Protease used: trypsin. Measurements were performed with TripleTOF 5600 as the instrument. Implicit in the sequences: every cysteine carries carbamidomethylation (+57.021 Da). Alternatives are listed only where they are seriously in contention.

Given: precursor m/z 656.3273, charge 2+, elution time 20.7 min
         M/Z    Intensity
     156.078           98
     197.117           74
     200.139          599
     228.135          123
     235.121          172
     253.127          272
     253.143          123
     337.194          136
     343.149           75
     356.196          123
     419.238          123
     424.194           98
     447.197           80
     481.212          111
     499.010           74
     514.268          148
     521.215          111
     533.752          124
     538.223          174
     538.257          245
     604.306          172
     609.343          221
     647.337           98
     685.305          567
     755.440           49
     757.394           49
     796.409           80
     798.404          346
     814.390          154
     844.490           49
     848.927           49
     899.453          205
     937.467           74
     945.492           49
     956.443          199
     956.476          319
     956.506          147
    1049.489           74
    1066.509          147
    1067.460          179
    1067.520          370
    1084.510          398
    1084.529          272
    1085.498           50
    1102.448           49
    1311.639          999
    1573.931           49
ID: NIQGTIFGGGNPH
Estimated confidence: high
Modified residues: none
Molecular formula: C57H86N18O18
Calculated mass: 1310.6367 Da
Explained intensity: 49%
Observed mass: 1310.640 Da
Peaks accounted for: 156.078 y1 | 200.139 a2 | 228.135 b2 | 235.121 y2-H2O | 253.127 y2 | 356.196 b3 | 424.194 y4 | 481.212 y5 | 514.268 b5 | 521.215 y6-NH3 | 533.752 y11-H2O^2 | 609.343 b6-H2O | 685.305 y7 | 757.394 b7-NH3 | 798.404 y8 | 899.453 y9 | 945.492 b10 | 956.443 y10 | 1066.509 y11-H2O | 1084.510 y11